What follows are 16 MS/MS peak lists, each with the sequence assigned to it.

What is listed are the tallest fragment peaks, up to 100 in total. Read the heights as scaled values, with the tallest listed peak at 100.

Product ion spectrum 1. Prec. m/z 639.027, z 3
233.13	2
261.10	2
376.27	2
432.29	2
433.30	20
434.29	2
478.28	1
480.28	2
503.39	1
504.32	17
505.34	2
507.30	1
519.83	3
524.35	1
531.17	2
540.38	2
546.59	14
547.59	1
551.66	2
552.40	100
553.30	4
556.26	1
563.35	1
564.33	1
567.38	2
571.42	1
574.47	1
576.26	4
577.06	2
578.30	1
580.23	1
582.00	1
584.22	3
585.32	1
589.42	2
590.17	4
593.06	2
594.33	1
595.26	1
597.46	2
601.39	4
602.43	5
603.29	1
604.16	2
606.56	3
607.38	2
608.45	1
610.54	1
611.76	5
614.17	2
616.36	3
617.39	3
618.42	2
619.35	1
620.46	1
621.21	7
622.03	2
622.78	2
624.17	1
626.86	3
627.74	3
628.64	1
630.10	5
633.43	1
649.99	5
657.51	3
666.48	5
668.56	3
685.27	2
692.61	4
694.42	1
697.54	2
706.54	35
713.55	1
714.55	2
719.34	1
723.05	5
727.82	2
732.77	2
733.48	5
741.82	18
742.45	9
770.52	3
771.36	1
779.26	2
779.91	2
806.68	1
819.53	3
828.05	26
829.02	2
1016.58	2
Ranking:
1. LFPLIQTM(ox)HSNLAGK(tmt) [0.99]
Modified residues: oxidation on M8 and a TMT 6/10/11-plex tag on K15
Fragment annotation: y1 376.27, y2 433.30, y3 504.32, y4 617.39, y9++ 602.43, y10++ 666.48, y11++ 723.05, y13++ 828.05, b2 261.10, b11++ 649.99, b12++ 706.54, b13++ 741.82, y13-H2O+++ 546.59, y2 13C 434.29, y3 13C 505.34, y4 13C 618.42

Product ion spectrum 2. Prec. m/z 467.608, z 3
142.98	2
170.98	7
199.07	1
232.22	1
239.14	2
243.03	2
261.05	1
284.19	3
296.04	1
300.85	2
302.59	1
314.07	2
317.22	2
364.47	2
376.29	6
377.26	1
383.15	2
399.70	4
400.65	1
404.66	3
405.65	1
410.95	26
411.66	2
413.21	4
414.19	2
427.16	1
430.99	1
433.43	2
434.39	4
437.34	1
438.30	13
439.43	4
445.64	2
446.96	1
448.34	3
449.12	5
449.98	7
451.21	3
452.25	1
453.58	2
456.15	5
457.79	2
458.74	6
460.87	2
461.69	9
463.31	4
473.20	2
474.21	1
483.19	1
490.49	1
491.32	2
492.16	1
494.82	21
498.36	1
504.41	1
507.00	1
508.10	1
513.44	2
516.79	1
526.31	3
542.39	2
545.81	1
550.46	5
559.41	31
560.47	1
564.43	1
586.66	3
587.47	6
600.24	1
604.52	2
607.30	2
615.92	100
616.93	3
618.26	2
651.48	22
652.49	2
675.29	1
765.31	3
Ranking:
1. VALEIFQHSK(tmt) [0.99]
Modified residues: a TMT 6/10/11-plex tag on K10
Fragment annotation: y1 376.29, y2 463.31, y5++ 438.30, y6++ 494.82, y7++ 559.41, y8++ 615.92, y8+++ 410.95, y9++ 651.48, b2 170.98, b3 284.19, b4 413.21, b5 526.31, precursor-H2O+++ 461.69, y1 13C 377.26

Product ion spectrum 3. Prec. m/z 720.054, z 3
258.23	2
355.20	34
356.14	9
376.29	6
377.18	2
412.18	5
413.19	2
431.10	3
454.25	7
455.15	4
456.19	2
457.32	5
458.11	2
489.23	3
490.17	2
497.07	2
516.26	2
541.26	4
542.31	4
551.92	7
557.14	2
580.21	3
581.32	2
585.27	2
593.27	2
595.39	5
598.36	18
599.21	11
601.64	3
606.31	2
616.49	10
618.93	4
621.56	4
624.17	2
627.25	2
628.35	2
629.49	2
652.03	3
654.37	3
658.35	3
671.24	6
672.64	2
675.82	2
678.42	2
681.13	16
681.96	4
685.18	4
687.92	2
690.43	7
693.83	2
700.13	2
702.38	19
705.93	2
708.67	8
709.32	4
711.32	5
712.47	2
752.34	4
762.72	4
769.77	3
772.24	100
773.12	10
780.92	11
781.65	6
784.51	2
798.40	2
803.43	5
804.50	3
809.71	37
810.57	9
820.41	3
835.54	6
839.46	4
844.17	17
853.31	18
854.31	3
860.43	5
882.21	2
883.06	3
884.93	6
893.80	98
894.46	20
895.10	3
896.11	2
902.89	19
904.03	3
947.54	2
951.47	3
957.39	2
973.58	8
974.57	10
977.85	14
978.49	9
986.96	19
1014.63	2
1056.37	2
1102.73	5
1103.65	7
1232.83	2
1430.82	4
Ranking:
1. (tmt)-FVDVLGLEEESLGSVPAPA [0.90]
Modified residues: a TMT 6/10/11-plex tag on the N-terminus
Fragment annotation: y3 258.23, y4 355.20, y5 454.25, y6 541.26, y7 598.36, y8 711.32, y9 798.40, b4 690.43, b5 803.43, b6 860.43, b7 973.58, b8 1102.73, b9++ 616.49, b10++ 681.13, b12++ 780.92, b13++ 809.71, b14++ 853.31, b15++ 902.89, b17++ 986.96, b12-H2O++ 772.24, b14-H2O++ 844.17, b15-H2O++ 893.80, b17-H2O++ 977.85, y4 13C 356.14, y8 13C 712.47, b5 13C 804.50

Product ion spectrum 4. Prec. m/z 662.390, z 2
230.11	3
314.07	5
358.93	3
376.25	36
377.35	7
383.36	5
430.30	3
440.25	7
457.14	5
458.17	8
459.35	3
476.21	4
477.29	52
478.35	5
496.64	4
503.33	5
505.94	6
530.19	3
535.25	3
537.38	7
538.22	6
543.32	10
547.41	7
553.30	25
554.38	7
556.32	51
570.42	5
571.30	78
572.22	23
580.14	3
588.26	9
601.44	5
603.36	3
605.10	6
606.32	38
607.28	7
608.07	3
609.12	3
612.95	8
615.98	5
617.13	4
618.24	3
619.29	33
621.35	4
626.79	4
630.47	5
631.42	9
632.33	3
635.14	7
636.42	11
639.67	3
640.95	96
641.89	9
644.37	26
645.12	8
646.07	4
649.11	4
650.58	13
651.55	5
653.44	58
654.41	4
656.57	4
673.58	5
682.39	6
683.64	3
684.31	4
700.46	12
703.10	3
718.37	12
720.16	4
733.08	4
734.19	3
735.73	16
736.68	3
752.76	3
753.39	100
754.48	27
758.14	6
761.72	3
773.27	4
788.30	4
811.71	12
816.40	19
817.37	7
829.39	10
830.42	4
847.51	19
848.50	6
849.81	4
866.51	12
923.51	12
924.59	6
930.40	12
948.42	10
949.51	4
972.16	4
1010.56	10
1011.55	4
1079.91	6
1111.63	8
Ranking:
1. VLTSGIFETK(tmt) [0.99]
Modified residues: a TMT 6/10/11-plex tag on K10
Fragment annotation: y1 376.25, y2 477.29, y3 606.32, y4 753.39, y5 866.51, y6 923.51, y7 1010.56, y8 1111.63, y8++ 556.32, y9++ 612.95, b5 458.17, b6 571.30, b7 718.37, b8 847.51, b9 948.42, y3-H2O 588.26, b5-H2O 440.25, b6-H2O 553.30, b7-H2O 700.46, b8-H2O 829.39, b9-H2O 930.40, a6 543.32, precursor-H2O++ 653.44, y1 13C 377.35, y2 13C 478.35, b6-H2O 13C 554.38, b6 13C 572.22, y3 13C 607.28, y4 13C 754.48, b8-H2O 13C 830.42, y6 13C 924.59, b9 13C 949.51, y7 13C 1011.55

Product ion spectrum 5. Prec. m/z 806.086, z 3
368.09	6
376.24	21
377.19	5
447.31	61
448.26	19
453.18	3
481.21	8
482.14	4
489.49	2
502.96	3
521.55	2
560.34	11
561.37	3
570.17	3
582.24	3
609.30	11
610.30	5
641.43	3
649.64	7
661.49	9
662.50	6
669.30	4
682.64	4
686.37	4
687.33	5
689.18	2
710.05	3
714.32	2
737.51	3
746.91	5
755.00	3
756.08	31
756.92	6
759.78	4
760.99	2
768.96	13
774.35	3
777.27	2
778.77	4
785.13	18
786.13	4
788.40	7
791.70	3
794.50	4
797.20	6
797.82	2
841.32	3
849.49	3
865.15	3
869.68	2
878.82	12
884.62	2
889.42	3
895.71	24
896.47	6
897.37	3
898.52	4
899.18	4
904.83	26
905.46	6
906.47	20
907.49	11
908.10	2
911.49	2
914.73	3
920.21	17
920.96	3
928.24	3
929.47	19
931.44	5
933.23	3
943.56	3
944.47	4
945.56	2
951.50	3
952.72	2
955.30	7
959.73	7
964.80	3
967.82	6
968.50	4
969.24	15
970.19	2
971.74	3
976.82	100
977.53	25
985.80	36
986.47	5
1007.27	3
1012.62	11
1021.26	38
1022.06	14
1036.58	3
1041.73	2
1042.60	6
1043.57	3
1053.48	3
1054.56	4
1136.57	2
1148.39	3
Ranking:
1. GYFIQPTVFGDVQDGMTIAK(tmt) [0.99]
Modified residues: a TMT 6/10/11-plex tag on K20
Fragment annotation: y1 376.24, y2 447.31, y3 560.34, y4 661.49, y6 849.49, y12++ 756.08, y15++ 904.83, b3 368.09, b4 481.21, b5 609.30, b8 906.47, b9 1053.48, b16++ 878.82, b18++ 985.80, b19++ 1021.26, y15-H2O++ 895.71, b17-H2O++ 920.21, b18-H2O++ 976.82, y1 13C 377.19, y2 13C 448.26, y3 13C 561.37, b5 13C 610.30, b8 13C 907.49

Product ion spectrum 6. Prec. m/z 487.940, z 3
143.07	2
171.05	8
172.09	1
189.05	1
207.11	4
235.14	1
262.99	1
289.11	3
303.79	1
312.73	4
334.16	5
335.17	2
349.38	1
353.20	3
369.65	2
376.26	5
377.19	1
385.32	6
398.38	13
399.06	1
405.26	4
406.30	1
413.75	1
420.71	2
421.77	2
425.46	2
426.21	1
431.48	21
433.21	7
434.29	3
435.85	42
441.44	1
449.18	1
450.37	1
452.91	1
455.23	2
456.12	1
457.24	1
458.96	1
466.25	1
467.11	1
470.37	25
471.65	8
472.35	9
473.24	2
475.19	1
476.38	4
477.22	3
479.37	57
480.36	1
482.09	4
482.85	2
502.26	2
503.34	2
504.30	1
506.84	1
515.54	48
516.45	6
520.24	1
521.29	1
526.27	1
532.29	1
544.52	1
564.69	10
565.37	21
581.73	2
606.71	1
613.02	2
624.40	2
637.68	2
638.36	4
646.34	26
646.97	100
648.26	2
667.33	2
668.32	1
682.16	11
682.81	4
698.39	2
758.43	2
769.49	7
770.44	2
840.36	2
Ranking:
1. VAYVSFGPHAGK(tmt) [0.99]
Modified residues: a TMT 6/10/11-plex tag on K12
Fragment annotation: y1 376.26, y5++ 369.65, y6++ 398.38, y7++ 471.65, y9++ 564.69, y10++ 646.34, y10+++ 431.48, y11++ 682.16, b2 171.05, b3 334.16, b9++ 479.37, a2 143.07, a4 405.26, y8++ or b10++ 515.54, y1 13C 377.19

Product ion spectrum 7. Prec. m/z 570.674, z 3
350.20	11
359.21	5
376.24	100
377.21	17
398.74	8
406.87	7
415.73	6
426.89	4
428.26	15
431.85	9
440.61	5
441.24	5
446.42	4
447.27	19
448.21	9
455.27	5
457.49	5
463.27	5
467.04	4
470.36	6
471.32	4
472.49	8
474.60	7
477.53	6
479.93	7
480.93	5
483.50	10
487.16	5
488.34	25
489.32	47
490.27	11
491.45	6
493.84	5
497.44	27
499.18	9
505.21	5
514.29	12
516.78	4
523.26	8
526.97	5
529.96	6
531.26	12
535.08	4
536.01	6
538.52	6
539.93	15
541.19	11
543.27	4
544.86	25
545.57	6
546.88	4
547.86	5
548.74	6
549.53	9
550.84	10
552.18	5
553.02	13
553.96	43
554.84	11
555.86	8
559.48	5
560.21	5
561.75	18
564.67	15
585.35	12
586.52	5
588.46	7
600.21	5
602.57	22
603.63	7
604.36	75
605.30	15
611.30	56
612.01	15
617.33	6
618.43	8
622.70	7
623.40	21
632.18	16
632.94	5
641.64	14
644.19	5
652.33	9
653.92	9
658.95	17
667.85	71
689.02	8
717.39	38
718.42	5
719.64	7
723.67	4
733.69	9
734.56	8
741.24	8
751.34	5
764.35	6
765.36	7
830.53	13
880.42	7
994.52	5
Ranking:
1. YTK(tmt)EELLDIK(tmt) [0.99]
Modified residues: a TMT 6/10/11-plex tag on K3 and a TMT 6/10/11-plex tag on K10
Fragment annotation: y1 376.24, y2 489.32, y3 604.36, y4 717.39, y5 830.53, y5++ 415.73, b4 751.34, b5 880.42, b6++ 497.44, b7++ 553.96, b8++ 611.30, b9++ 667.85, b5-H2O++ 431.85, b6-H2O++ 488.34, b9-H2O++ 658.95, y7++ or b7-H2O++ 544.86, precursor-H2O+++ 564.67, y1 13C 377.21, y2 13C 490.27, y4 13C 718.42

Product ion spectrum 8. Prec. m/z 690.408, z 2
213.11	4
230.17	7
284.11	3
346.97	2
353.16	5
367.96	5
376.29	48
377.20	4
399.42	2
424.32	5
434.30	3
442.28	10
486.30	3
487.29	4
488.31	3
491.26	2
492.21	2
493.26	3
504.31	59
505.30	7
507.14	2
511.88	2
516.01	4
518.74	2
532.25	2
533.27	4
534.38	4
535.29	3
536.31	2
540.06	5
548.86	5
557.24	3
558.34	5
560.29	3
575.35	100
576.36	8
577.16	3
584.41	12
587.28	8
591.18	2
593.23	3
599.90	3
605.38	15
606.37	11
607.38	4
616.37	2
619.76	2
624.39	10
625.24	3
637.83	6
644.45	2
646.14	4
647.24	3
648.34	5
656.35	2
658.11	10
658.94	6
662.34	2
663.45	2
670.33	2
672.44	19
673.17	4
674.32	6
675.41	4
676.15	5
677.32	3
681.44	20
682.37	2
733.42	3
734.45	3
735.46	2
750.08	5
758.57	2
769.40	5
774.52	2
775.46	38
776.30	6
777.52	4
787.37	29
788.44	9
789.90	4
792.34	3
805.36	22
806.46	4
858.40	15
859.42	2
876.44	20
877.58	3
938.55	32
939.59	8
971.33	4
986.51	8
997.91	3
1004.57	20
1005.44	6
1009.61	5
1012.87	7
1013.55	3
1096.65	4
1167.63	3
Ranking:
1. LVASAYSIAQK(tmt) [0.99]
Modified residues: a TMT 6/10/11-plex tag on K11
Fragment annotation: y1 376.29, y2 504.31, y3 575.35, y5 775.46, y6 938.55, y7 1009.61, y8 1096.65, y9 1167.63, y9++ 584.41, b2 213.11, b3 284.11, b5 442.28, b6 605.38, b8 805.36, b9 876.44, b10 1004.57, y2-H2O 486.30, y2-NH3 487.29, y3-NH3 558.34, b4-H2O 353.16, b5-H2O 424.32, b6-H2O 587.28, b7-H2O 674.32, b8-H2O 787.37, b9-H2O 858.40, b10-H2O 986.51, precursor-H2O++ 681.44, y1 13C 377.20, y3 13C 576.36, y5 13C 776.30, b8-H2O 13C 788.44, b8 13C 806.46, b9-H2O 13C 859.42, b9 13C 877.58, y6 13C 939.59, b10 13C 1005.44

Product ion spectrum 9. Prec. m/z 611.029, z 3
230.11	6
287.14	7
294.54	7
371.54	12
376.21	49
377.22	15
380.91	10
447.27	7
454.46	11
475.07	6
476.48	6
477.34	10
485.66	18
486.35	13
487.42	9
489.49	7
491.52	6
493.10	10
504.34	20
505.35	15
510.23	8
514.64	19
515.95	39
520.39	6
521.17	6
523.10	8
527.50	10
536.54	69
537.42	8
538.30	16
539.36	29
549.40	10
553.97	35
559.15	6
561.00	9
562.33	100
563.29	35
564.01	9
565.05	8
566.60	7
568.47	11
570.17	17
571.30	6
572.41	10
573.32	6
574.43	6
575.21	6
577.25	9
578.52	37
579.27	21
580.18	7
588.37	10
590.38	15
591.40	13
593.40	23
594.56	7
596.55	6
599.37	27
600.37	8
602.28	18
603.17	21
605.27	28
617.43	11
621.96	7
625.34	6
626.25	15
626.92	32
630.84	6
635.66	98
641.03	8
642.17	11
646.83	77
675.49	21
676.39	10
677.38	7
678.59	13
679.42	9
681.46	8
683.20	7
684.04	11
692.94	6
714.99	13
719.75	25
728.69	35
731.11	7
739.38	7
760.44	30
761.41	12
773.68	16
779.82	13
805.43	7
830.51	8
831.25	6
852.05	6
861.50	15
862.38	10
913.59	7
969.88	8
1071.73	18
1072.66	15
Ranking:
1. TATEK(tmt)PLGELWK(tmt) [0.99]
Modified residues: a TMT 6/10/11-plex tag on K5 and a TMT 6/10/11-plex tag on K12
Fragment annotation: y1 376.21, y2 562.33, y3 675.49, y5 861.50, y7 1071.73, y7++ 536.54, y8++ 714.99, y9++ 779.82, y10+++ 553.97, b5 760.44, b5++ 380.91, b7++ 485.66, b10++ 635.66, b11++ 728.69, precursor-H2O+++ 605.27, y1 13C 377.22, y2 13C 563.29, y3 13C 676.39, b5 13C 761.41, y5 13C 862.38, y7 13C 1072.66

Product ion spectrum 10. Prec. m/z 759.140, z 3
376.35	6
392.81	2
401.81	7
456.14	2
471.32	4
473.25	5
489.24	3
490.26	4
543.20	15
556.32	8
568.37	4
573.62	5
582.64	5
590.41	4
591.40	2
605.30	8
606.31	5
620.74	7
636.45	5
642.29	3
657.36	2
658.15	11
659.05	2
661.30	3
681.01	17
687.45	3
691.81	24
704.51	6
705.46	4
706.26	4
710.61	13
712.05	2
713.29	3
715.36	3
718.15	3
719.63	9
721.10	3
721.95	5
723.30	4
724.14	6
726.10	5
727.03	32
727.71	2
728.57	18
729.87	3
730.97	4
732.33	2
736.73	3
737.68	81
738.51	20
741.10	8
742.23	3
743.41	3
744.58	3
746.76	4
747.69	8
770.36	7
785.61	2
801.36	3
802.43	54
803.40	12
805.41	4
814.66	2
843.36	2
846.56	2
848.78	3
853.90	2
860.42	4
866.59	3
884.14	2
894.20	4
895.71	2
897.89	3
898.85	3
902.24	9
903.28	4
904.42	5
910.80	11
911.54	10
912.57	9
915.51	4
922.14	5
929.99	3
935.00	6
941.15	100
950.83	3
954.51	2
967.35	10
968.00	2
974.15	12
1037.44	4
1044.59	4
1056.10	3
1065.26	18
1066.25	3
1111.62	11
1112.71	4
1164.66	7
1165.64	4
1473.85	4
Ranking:
1. TTPLK(tmt)PSPLPVIPDTIK(tmt) [0.99]
Modified residues: a TMT 6/10/11-plex tag on K5 and a TMT 6/10/11-plex tag on K17
Fragment annotation: y1 376.35, y2 489.24, y3 590.41, y5 802.43, y6 915.51, y8 1111.62, y8++ 556.32, y15+++ 691.81, b5 770.36, b7 954.51, b9 1164.66, b11++ 681.01, b12 1473.85, b12++ 737.68, y4-H2O 687.45, y16-H2O+++ 719.63, b12-H2O++ 728.57, y5 13C 803.40, y8 13C 1112.71, b9 13C 1165.64

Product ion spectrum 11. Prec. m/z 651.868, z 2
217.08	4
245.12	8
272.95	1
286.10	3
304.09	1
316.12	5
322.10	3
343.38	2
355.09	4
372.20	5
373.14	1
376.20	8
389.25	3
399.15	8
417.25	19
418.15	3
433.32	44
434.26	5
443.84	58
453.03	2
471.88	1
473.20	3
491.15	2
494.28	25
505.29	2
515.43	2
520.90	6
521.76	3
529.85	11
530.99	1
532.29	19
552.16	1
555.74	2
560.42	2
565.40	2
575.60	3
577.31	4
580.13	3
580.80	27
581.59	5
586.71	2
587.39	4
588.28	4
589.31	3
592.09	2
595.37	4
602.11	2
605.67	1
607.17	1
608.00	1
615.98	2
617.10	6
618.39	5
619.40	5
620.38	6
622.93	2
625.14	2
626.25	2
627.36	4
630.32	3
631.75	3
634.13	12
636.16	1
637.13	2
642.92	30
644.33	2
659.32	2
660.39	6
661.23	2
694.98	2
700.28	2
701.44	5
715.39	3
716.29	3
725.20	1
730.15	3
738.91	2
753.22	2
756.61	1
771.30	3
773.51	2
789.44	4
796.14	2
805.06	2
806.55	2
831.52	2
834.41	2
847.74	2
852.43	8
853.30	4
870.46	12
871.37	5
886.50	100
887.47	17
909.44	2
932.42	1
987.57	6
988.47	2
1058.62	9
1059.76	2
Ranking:
1. IMATPEQVGK(tmt) [0.99]
Modified residues: a TMT 6/10/11-plex tag on K10
Fragment annotation: y1 376.20, y2 433.32, y3 532.29, y4 660.39, y5 789.44, y6 886.50, y6++ 443.84, y7 987.57, y7++ 494.28, y8 1058.62, y8++ 529.85, b2 245.12, b3 316.12, b4 417.25, b7 771.30, b8 870.46, b4-H2O 399.15, b8-H2O 852.43, a2 217.08, a4 389.25, precursor-H2O++ 642.92, b4 13C 418.15, y2 13C 434.26, y4 13C 661.23, b8-H2O 13C 853.30, b8 13C 871.37, y6 13C 887.47, y7 13C 988.47, y8 13C 1059.76

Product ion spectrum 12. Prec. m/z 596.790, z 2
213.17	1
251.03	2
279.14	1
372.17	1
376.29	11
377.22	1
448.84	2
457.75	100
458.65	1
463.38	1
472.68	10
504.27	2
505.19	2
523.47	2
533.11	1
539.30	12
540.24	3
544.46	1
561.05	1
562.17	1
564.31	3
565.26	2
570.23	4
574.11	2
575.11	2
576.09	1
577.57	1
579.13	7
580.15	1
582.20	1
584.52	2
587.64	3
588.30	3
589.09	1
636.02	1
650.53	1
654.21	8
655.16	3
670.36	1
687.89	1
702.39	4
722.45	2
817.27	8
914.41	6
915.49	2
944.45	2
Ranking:
1. DYPDYYK(tmt) [0.98]
Modified residues: a TMT 6/10/11-plex tag on K7
Fragment annotation: y1 376.29, y2 539.30, y3 702.39, y5 914.41, y5++ 457.75, b5 654.21, b6 817.27, y5-H2O++ 448.84, a2 251.03, y1 13C 377.22, y2 13C 540.24, b5 13C 655.16, y5 13C 915.49

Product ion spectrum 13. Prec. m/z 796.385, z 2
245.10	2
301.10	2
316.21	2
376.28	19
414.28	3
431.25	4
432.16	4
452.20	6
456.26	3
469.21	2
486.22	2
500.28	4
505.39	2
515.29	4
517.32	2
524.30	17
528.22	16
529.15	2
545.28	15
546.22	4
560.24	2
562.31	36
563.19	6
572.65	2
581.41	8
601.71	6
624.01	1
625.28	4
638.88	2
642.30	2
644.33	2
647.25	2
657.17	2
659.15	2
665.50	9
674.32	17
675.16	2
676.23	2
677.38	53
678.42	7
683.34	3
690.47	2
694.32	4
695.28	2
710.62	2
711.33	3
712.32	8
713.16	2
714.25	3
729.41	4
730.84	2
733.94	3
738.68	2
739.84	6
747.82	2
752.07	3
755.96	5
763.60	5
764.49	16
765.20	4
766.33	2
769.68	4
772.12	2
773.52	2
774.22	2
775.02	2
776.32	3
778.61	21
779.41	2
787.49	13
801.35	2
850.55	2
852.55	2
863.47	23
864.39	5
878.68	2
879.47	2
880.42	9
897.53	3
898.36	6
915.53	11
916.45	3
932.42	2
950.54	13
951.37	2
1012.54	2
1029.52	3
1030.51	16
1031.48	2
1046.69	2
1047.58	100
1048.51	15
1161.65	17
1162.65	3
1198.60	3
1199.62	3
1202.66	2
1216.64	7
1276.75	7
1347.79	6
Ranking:
1. IMADNPSWDGEK(tmt) [0.99]
Modified residues: a TMT 6/10/11-plex tag on K12
Fragment annotation: y1 376.28, y2 505.39, y3 562.31, y4 677.38, y5 863.47, y6 950.54, y7 1047.58, y7++ 524.30, y8 1161.65, y8++ 581.41, y9 1276.75, y10 1347.79, y10++ 674.32, b2 245.10, b4 431.25, b5 545.28, b6 642.30, b7 729.41, b8 915.53, b9 1030.51, b11 1216.64, y7-H2O 1029.52, y10-H2O++ 665.50, b5-NH3 528.22, b6-NH3 625.28, b7-H2O 711.33, b7-NH3 712.32, b8-H2O 897.53, b8-NH3 898.36, b9-H2O 1012.54, b11-H2O 1198.60, a5 517.32, precursor-H2O++ 787.49, b5-NH3 13C 529.15, b5 13C 546.22, y3 13C 563.19, y4 13C 678.42, b7-NH3 13C 713.16, y5 13C 864.39, b8 13C 916.45, y6 13C 951.37, b9 13C 1031.48, y7 13C 1048.51, y8 13C 1162.65

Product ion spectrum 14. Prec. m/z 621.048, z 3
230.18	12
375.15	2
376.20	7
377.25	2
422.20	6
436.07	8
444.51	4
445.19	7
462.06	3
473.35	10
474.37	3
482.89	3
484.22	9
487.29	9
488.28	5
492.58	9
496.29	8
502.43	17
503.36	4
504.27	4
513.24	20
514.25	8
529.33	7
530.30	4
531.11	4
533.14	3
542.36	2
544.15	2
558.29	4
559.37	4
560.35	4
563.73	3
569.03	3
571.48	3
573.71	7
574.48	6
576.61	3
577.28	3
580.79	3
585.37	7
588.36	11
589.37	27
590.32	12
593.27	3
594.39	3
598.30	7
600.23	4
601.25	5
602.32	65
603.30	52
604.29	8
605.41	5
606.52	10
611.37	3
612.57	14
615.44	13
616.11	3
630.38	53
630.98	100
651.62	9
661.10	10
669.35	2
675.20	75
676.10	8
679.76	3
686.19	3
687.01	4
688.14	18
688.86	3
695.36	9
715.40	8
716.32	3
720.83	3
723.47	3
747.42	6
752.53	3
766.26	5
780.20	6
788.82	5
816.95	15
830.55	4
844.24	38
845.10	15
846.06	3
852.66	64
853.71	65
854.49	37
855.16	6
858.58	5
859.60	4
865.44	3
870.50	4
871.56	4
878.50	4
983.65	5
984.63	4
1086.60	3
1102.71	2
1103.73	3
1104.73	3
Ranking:
1. K(tmt)EDLYLK(tmt)PIQR [0.98]
Modified residues: a TMT 6/10/11-plex tag on K1 and a TMT 6/10/11-plex tag on K7
Fragment annotation: y4 513.24, y5 870.50, y6 983.65, y6++ 492.58, y8++ 630.38, y9++ 688.14, b2 487.29, b3 602.32, b4 715.40, b5 878.50, b7++ 675.20, b10++ 844.24, b6++ or y4-NH3 496.29, precursor-H2O+++ 615.44, y4 13C 514.25, b4 13C 716.32, y6 13C 984.63

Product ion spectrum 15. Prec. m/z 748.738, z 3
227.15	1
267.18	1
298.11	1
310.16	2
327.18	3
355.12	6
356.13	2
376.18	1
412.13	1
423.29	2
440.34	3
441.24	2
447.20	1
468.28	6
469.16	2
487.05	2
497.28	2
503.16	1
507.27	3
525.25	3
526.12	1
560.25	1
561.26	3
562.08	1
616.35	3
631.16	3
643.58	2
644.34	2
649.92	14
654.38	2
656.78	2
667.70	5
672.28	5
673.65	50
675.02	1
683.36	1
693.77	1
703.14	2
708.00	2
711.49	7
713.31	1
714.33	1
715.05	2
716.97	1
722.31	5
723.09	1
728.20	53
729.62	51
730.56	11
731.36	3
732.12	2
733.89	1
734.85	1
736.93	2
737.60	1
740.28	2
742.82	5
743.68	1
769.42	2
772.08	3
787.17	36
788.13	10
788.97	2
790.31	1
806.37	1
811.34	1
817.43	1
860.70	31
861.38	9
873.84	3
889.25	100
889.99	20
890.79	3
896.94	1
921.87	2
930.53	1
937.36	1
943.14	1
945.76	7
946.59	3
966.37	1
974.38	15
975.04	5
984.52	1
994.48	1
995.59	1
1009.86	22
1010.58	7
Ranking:
1. ILAGLGFDPEMQNRPTQK(tmt) [0.99]
Modified residues: a TMT 6/10/11-plex tag on K18
Fragment annotation: y8++ 616.35, y10++ 729.62, y12++ 860.70, y13++ 889.25, y15++ 974.38, y15+++ 649.92, y16++ 1009.86, y16+++ 673.65, b4 355.12, b5 468.28, b6 525.25, b7 672.28, b14++ 772.08, a4 327.18, y11++ or b8 787.17, precursor-H2O+++ 742.82, b4 13C 356.13, b5 13C 469.16, b6 13C 526.12

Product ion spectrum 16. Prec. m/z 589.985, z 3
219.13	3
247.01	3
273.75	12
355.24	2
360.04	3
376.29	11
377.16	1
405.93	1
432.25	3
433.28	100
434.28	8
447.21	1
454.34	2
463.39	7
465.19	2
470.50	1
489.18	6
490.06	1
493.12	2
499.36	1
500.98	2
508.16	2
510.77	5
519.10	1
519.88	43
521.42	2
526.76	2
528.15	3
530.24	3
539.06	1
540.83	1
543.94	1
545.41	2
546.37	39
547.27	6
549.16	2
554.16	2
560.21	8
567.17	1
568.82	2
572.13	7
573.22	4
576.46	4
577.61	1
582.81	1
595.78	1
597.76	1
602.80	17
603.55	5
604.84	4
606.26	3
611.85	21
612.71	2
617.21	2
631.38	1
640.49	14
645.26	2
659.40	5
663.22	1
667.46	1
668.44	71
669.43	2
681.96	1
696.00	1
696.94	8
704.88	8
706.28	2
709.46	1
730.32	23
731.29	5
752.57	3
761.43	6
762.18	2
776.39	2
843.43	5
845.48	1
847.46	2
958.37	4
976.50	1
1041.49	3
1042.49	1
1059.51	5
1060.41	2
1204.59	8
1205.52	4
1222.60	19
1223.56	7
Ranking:
1. DMLEAGILDTYLGK(tmt) [0.99]
Modified residues: a TMT 6/10/11-plex tag on K14
Fragment annotation: y1 376.29, y2 433.28, y3 546.37, y3++ 273.75, y4++ 355.24, y6++ 463.39, y7++ 519.88, y8++ 576.46, y9++ 604.84, y10++ 640.49, y11++ 704.88, y12++ 761.43, b2 247.01, b3 360.04, b4 489.18, b5 560.21, b7 730.32, b8 843.43, b9 958.37, b10 1059.51, b10++ 530.24, b11 1222.60, b11++ 611.85, b12++ 668.44, b13++ 696.94, b10-H2O 1041.49, b11-H2O 1204.59, b11-H2O++ 602.80, b12-H2O++ 659.40, a2 219.13, y1 13C 377.16, y2 13C 434.28, b4 13C 490.06, y3 13C 547.27, b7 13C 731.29, b10-H2O 13C 1042.49, b10 13C 1060.41, b11-H2O 13C 1205.52, b11 13C 1223.56

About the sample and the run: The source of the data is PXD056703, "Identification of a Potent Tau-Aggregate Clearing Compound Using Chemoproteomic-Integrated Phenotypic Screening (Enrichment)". The sample material stems from Homo sapiens. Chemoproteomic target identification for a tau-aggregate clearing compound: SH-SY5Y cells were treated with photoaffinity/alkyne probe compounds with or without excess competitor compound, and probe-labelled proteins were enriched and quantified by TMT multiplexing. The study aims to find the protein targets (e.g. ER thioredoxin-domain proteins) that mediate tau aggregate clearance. Recorded for this sample: strain: SH-SY5Y; material: cell lysate; extract: streptavidin enrichment of probe-labelled proteins. The digestion used trypsin. The instrument was Orbitrap Fusion Lumos, and the fragmentation method was CID. Fragment masses are of low resolution, good to about 0.5 m/z.